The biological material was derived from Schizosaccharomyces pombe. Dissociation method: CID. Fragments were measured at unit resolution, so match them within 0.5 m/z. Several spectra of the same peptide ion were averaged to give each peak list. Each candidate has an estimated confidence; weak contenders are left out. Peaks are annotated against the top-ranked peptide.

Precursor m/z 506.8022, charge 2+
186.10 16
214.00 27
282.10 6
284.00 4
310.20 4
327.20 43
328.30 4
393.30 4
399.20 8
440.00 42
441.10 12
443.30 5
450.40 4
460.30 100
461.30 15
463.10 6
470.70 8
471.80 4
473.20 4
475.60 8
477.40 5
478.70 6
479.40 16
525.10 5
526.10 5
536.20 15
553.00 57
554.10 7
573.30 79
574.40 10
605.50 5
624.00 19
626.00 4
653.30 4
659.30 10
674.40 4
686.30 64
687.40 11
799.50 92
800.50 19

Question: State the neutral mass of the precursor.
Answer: The value is 1011.590 Da, the product of (m/z − 1.00728) and 2.

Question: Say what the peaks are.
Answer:
- y4, 460.30
- y5, 573.30
- y6, 686.30
- y7, 799.50
- b2, 214.00
- b3, 327.20
- b4, 440.00
- y4-NH3, 443.30
- b3-NH3, 310.20
- b5-NH3, 536.20
- a2, 186.10
- b4 13C, 441.10
- y4 13C, 461.30
- y5 13C, 574.40
- y6 13C, 687.40
- y7 13C, 800.50

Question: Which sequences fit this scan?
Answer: NVLLLPMGR (99%)

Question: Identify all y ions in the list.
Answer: y4, y5, y6 and y7.